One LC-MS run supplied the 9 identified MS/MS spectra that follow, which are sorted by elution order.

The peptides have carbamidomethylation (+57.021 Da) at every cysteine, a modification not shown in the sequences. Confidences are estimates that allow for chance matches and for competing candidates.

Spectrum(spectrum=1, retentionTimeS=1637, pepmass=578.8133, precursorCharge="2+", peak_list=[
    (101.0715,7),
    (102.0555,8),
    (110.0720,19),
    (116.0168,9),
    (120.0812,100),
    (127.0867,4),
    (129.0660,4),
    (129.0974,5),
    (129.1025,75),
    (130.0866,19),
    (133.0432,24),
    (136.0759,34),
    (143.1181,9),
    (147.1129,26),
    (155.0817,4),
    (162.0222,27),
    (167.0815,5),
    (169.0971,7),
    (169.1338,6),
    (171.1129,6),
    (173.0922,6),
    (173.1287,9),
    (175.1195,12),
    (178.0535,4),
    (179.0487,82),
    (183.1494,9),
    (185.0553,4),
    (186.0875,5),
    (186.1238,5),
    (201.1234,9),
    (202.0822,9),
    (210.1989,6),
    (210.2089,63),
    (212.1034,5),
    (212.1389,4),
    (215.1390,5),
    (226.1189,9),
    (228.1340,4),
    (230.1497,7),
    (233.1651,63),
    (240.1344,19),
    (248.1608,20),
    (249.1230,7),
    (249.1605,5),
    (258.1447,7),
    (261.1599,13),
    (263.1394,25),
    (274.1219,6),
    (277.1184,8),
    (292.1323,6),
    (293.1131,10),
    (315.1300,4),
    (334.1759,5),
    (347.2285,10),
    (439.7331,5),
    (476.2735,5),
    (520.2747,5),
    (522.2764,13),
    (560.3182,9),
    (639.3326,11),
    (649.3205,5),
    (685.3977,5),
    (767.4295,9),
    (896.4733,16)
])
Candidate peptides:
1) LFEKYEVTK, 0.99
Elemental formula: C55H85N11O16
Theoretical neutral mass: 1155.6176 Da
Precursor neutral mass: 1155.612 Da
Residues the ladder does not order: none
Assigned peaks: y1 = 147.1129, y2 = 248.1608, y3 = 347.2285, y4 = 476.2735, y5 = 639.3326, y6 = 767.4295, y7 = 896.4733, y8^2 = 522.2764, b2 = 261.1599, y1-18 = 129.1025, y1-17 = 130.0866, y2-18 = 230.1497, y7-18^2 = 439.7331, a2 = 233.1651, KYEV internal = 520.2747, immonium E = 102.0555, immonium F = 120.0812, immonium Y = 136.0759

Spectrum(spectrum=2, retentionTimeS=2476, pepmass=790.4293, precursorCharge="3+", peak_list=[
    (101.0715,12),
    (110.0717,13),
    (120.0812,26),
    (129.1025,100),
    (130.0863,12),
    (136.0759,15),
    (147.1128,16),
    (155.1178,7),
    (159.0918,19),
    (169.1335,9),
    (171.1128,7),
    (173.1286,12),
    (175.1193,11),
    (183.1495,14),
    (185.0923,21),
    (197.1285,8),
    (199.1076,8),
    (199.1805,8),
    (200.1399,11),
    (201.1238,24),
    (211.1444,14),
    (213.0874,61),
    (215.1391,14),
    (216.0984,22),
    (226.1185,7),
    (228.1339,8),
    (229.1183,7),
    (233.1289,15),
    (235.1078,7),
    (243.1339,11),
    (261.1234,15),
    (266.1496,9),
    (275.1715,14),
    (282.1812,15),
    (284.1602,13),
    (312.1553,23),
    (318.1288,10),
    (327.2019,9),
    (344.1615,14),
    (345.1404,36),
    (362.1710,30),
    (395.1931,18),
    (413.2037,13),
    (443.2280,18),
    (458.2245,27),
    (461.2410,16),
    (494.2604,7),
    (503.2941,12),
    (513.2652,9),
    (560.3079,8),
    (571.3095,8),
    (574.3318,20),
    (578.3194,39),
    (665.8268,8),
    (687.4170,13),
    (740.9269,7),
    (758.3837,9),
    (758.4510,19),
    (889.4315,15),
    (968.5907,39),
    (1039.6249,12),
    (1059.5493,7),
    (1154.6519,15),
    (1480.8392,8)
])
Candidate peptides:
1) KVQAEAMMPTKDAPLALAAVTGR, 0.90
Elemental formula: C102H177N29O31S2
Theoretical neutral mass: 2368.2607 Da
Precursor neutral mass: 2368.266 Da
Residues the ladder does not order: K1-M7, P9-K11, P14-L15, A19-G22
Assigned peaks: y1 = 175.1193, y5 = 503.2941, y6 = 574.3318, y7 = 687.4170, y8 = 758.4510, y10 = 968.5907, y11 = 1039.6249, y12 = 1154.6519, y15 = 1480.8392, y15^2 = 740.9269, b7 = 758.3837, b8 = 889.4315, b12^2 = 665.8268, b2-17 = 211.1444, immonium Q = 101.0715

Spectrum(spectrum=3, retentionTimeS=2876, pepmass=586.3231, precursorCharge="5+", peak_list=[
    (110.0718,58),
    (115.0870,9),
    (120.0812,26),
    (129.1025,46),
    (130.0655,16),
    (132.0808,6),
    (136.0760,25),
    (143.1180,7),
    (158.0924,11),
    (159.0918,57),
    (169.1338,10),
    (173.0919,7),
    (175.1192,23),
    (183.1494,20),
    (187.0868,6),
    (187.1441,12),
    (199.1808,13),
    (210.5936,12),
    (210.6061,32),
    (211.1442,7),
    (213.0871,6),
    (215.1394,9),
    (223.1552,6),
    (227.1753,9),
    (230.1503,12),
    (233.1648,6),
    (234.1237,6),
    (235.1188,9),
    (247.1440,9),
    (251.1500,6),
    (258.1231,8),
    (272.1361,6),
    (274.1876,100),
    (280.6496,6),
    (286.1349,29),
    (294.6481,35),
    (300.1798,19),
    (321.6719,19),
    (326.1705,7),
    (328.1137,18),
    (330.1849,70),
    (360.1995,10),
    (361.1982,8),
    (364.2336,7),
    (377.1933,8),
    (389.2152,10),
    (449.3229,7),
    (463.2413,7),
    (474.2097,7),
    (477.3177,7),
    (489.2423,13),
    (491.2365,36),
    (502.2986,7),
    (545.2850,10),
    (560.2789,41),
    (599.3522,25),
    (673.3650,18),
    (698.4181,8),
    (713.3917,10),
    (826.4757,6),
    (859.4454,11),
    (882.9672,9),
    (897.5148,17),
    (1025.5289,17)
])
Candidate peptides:
1) GYRNPVLLLHPLGGWTKPDDVPLDVR, 0.90
Elemental formula: C135H211N37O36
Theoretical neutral mass: 2926.5817 Da
Precursor neutral mass: 2926.579 Da
Residues the ladder does not order: G1-R3, V6-H10, P11-K17, P18-D20
Assigned peaks: y1 = 175.1192, y2 = 274.1876, y3 = 389.2152, y4 = 502.2986, y5 = 599.3522, y5^2 = 300.1798, y6 = 698.4181, y9 = 1025.5289, y16^2 = 882.9672, b3 = 377.1933, b4 = 491.2365, b5^2 = 294.6481, y1-17 = 158.0924, b4-17 = 474.2097, b5-17^2 = 286.1349, a4 = 463.2413, PL-28 internal = 183.1494, LL-28 internal = 199.1808, PL internal = 211.1442, PD internal = 213.0871, LH-28 internal = 223.1552, LL internal = 227.1753, TK internal = 230.1503, HP internal = 235.1188, LH internal = 251.1500, PLD internal = 326.1705, PDD internal = 328.1137, LLH internal = 364.2336, LLLH internal = 477.3177, immonium H = 110.0718, immonium Y = 136.0760, immonium W = 159.0918

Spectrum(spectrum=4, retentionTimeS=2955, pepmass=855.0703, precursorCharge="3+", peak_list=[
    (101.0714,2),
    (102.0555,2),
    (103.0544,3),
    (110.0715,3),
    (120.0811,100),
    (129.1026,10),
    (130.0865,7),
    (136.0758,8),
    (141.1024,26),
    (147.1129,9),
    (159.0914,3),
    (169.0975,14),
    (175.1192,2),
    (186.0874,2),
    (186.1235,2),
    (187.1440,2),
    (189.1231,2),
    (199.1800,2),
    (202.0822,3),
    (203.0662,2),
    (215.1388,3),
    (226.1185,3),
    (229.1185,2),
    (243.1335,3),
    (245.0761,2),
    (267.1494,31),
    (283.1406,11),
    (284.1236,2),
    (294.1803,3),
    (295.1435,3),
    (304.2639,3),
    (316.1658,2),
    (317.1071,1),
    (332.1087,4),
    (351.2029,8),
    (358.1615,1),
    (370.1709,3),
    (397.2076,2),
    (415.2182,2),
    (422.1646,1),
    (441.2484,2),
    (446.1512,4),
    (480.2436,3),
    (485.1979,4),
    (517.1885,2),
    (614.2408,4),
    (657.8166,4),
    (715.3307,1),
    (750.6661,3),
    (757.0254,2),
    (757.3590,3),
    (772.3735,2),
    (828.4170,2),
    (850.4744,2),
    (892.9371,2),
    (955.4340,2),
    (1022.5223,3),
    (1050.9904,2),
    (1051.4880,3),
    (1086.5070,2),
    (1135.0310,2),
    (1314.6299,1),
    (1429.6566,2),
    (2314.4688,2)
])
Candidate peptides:
1) FFPANSDEIIDYEGDRTLEGFK, 0.99
Elemental formula: C116H167N27O39
Theoretical neutral mass: 2562.1914 Da
Precursor neutral mass: 2562.189 Da
Residues the ladder does not order: N5-D7, Y12-E13, G14-D15, R16-L18
Assigned peaks: y1 = 147.1129, y2 = 294.1803, y3 = 351.2029, y4 = 480.2436, y7 = 850.4744, y9 = 1022.5223, y11 = 1314.6299, y11^2 = 657.8166, y12 = 1429.6566, y12^2 = 715.3307, y14^2 = 828.4170, y15^2 = 892.9371, y18^2 = 1050.9904, y19^2 = 1086.5070, y20^2 = 1135.0310, y20^3 = 757.0254, b2 = 295.1435, y1-18 = 129.1026, y1-17 = 130.0865, a2 = 267.1494, PA-28 internal = 141.1024, PA internal = 169.0975, AN internal = 186.0874, TL-28 internal = 187.1440, NS internal = 202.0822, SD internal = 203.0662, TL internal = 215.1388, ID internal = 229.1185, EI internal = 243.1335, DE internal = 245.0761, PAN internal = 283.1406, FPA internal = 316.1658, NSD internal = 317.1071, SDE internal = 332.1087, DEI internal = 358.1615, PANS internal = 370.1709, NSDE internal = 446.1512, PANSD internal = 485.1979, PANSDE internal = 614.2408, immonium E = 102.0555, immonium F = 120.0811, immonium Y = 136.0758, y20^3 isotope = 757.3590, y18^2 isotope = 1051.4880

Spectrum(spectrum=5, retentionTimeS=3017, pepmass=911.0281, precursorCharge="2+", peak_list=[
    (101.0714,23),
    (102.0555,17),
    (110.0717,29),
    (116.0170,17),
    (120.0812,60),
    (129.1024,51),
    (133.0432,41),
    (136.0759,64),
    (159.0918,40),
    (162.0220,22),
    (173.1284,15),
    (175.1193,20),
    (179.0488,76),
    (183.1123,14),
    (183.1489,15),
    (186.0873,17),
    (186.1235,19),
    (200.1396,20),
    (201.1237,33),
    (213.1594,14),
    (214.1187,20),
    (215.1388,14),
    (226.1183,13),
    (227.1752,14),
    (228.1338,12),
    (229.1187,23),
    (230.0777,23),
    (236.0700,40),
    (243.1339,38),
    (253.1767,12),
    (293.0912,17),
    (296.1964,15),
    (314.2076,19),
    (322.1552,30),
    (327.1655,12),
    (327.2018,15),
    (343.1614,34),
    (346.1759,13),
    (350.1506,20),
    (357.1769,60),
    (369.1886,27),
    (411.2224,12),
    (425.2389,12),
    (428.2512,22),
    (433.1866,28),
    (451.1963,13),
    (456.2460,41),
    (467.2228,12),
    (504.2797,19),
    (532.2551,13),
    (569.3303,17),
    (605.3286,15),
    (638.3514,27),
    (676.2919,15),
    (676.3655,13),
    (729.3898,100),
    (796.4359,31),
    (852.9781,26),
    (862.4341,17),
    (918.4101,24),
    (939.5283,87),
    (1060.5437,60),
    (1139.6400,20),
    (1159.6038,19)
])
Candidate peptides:
1) LENVLISIPLPQGAQTK, 0.99
Elemental formula: C82H141N21O25
Theoretical neutral mass: 1820.0407 Da
Precursor neutral mass: 1820.042 Da
Residues the ladder does not order: L1-E2, S7-I8, P9-L10, P11-Q12, G13-K17
Assigned peaks: y5 = 504.2797, y7 = 729.3898, y9 = 939.5283, y11 = 1139.6400, b2 = 243.1339, b3 = 357.1769, b4 = 456.2460, b5 = 569.3303, y1-18 = 129.1024, a2 = 215.1388, a4 = 428.2512, LIS-18 internal = 296.1964, LIS internal = 314.2076, NVL internal = 327.2018, ENV internal = 343.1614, immonium Q = 101.0714, immonium E = 102.0555

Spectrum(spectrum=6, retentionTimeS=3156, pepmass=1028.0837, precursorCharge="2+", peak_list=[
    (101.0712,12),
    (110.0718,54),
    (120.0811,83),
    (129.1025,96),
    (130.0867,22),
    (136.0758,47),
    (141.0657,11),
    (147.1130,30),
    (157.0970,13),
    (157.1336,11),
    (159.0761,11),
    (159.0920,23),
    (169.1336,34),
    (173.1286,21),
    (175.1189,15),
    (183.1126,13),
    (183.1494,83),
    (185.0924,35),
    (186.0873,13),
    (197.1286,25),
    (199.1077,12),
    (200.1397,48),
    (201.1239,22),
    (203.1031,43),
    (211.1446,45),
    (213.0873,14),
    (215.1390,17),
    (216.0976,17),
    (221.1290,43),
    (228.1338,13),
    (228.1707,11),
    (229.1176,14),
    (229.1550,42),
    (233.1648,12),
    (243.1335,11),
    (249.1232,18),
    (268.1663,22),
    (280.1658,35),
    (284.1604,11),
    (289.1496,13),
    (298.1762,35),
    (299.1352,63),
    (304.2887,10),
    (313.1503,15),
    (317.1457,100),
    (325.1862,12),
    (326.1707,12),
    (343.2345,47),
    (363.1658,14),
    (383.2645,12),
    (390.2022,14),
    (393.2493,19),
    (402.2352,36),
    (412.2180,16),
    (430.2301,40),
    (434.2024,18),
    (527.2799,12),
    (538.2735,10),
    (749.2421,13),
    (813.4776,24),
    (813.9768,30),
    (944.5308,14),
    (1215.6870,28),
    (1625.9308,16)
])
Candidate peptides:
1) TTNLPISIGTINSLMRPVK, 0.90
Elemental formula: C90H159N25O27S
Theoretical neutral mass: 2054.1558 Da
Precursor neutral mass: 2054.153 Da
Residues the ladder does not order: I6-I8, G9-I11, N12-R16, P17-V18
Assigned peaks: y1 = 147.1130, y3 = 343.2345, y8 = 944.5308, y11 = 1215.6870, y15 = 1625.9308, y15^2 = 813.4776, b2 = 203.1031, b3 = 317.1457, b4 = 430.2301, b5 = 527.2799, y1-18 = 129.1025, y1-17 = 130.0867, y2-18 = 228.1707, y2-17 = 229.1550, b2-18 = 185.0924, b3-18 = 299.1352, b4-18 = 412.2180, a3 = 289.1496, a4 = 402.2352, PIS-18 internal = 280.1658, PIS internal = 298.1762, NLP internal = 325.1862, y15^2 isotope = 813.9768

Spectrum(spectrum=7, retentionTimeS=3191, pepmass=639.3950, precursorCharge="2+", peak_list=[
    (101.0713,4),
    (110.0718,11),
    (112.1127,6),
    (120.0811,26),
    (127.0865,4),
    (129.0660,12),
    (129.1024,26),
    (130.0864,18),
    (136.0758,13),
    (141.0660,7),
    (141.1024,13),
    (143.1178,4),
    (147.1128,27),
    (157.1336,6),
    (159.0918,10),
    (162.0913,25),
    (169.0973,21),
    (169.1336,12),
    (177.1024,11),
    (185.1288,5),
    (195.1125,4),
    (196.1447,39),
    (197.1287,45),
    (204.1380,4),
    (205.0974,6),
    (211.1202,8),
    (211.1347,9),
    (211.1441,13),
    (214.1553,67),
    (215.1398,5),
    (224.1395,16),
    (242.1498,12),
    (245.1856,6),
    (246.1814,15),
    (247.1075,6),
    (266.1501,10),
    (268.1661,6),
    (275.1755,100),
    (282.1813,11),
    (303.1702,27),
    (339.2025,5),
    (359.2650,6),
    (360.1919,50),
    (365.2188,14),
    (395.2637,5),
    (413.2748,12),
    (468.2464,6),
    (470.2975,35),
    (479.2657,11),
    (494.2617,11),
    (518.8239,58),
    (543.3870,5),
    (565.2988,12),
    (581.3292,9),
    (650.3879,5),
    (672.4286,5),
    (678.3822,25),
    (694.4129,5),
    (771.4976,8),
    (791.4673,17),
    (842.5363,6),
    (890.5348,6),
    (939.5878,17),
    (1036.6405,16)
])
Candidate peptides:
1) QLPPAVEALLVK, 0.99
Elemental formula: C60H104N14O16
Theoretical neutral mass: 1276.7755 Da
Precursor neutral mass: 1276.775 Da
Residues the ladder does not order: Q1-L2, A8-L9
Assigned peaks: y1 = 147.1128, y2 = 246.1814, y3 = 359.2650, y5 = 543.3870, y6 = 672.4286, y7 = 771.4976, y8 = 842.5363, y9 = 939.5878, y9^2 = 470.2975, y10 = 1036.6405, y10^2 = 518.8239, b2 = 242.1498, b3 = 339.2025, y1-18 = 129.1024, y1-17 = 130.0864, b2-18 = 224.1395, a1 = 101.0713, a2 = 214.1553, PPA internal = 266.1501, PAV internal = 268.1661, PPAV internal = 365.2188, PAVEA internal = 468.2464, PPAVE internal = 494.2617, PPAVEA internal = 565.2988, PAVEAL internal = 581.3292

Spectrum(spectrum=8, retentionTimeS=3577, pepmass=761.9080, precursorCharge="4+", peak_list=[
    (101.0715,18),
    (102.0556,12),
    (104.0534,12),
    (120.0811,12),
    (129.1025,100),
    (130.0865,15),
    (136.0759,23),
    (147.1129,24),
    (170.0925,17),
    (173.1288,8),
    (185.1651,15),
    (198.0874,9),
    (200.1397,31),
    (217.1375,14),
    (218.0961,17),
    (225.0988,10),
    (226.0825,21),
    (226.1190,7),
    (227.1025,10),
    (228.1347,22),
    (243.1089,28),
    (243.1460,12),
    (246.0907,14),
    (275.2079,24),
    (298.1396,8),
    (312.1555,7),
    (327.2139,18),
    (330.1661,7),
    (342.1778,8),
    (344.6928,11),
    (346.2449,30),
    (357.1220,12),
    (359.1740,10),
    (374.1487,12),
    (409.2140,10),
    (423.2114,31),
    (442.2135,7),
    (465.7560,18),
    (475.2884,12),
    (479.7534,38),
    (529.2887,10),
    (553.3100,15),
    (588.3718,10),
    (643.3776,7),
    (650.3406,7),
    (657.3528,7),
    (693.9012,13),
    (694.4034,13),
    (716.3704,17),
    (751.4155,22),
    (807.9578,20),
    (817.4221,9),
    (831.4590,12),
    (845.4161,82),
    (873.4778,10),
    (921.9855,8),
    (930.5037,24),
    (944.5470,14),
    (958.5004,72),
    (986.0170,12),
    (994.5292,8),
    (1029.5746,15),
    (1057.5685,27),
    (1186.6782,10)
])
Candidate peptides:
1) IGRPEYELVQNMIDTVNKLNELEAKK, 0.99
Elemental formula: C133H222N36O43S
Theoretical neutral mass: 3043.6012 Da
Precursor neutral mass: 3043.603 Da
Residues the ladder does not order: I1-R3, P4-E5, N17-K18, N20-E21
Assigned peaks: y1 = 147.1129, y2 = 275.2079, y3 = 346.2449, y4 = 475.2884, y5 = 588.3718, y7 = 831.4590, y8 = 944.5470, y10 = 1186.6782, y11^2 = 643.3776, y12^2 = 693.9012, y13^2 = 751.4155, y14^2 = 807.9578, y15^2 = 873.4778, y16^2 = 930.5037, y17^2 = 994.5292, b3 = 327.2139, b5 = 553.3100, b6 = 716.3704, b7 = 845.4161, b7^2 = 423.2114, b8 = 958.5004, b8^2 = 479.7534, b9 = 1057.5685, b9^2 = 529.2887, b11^2 = 650.3406, y1-18 = 129.1025, y1-17 = 130.0865, y16-17^2 = 921.9855, y17-17^2 = 986.0170, a7 = 817.4221, a9 = 1029.5746, AK internal = 200.1397, NM-28 internal = 218.0961, PE internal = 227.1025, VQ internal = 228.1347, QN internal = 243.1089, NK internal = 243.1460, NM internal = 246.0907, IDT-18 internal = 312.1555, IDT internal = 330.1661, VQN internal = 342.1778, NMI internal = 359.1740, QNM internal = 374.1487, immonium Q = 101.0715, immonium E = 102.0556, immonium M = 104.0534, immonium Y = 136.0759, y12^2 isotope = 694.4034

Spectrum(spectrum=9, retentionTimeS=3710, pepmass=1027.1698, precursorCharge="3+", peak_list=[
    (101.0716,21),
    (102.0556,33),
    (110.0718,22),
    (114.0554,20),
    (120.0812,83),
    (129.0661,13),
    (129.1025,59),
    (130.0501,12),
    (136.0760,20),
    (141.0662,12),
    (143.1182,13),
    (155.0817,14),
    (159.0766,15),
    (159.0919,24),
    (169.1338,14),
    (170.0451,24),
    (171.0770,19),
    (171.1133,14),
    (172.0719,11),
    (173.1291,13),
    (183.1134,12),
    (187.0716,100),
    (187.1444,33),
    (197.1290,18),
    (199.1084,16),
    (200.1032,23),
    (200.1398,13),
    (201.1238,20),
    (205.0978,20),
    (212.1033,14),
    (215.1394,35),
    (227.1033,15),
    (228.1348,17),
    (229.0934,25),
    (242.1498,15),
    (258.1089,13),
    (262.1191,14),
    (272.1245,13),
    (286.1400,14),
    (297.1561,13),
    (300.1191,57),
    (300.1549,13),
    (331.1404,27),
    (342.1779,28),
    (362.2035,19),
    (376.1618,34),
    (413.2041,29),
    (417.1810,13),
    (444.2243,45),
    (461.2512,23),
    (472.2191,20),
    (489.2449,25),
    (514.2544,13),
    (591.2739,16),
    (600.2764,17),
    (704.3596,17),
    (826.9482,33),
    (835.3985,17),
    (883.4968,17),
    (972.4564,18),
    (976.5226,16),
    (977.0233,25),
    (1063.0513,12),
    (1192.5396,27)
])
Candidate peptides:
1) FGGNLQTVTLMGLDAGAAAVGYHMLNDNTK, 0.90
Elemental formula: C133H211N37O43S2
Theoretical neutral mass: 3078.4903 Da
Precursor neutral mass: 3078.488 Da
Residues the ladder does not order: F1-G2, Q6-V20, G21-Y22, N26-D27, N28-K30
Assigned peaks: y3 = 362.2035, y5 = 591.2739, y6 = 704.3596, y7 = 835.3985, y8 = 972.4564, y10 = 1192.5396, b2 = 205.0978, b3 = 262.1191, b4 = 376.1618, b5 = 489.2449, y1-18 = 129.1025, b5-17 = 472.2191, b6-17 = 600.2764, a5 = 461.2512, AGA internal = 200.1032, AVG internal = 228.1348, GGN internal = 229.0934, AAV internal = 242.1498, GLD internal = 286.1400, LDA internal = 300.1549, GGNL internal = 342.1779, MGLD internal = 417.1810, immonium Q = 101.0716, immonium H = 110.0718, immonium F = 120.0812, immonium Y = 136.0760

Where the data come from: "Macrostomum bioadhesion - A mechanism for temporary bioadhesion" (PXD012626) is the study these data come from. Sampled organism(s): Macrostomum lignano. Sample details: strain: DV1. Proteins were cut into peptides with trypsin. Spectra were recorded on Q Exactive using HCD fragmentation.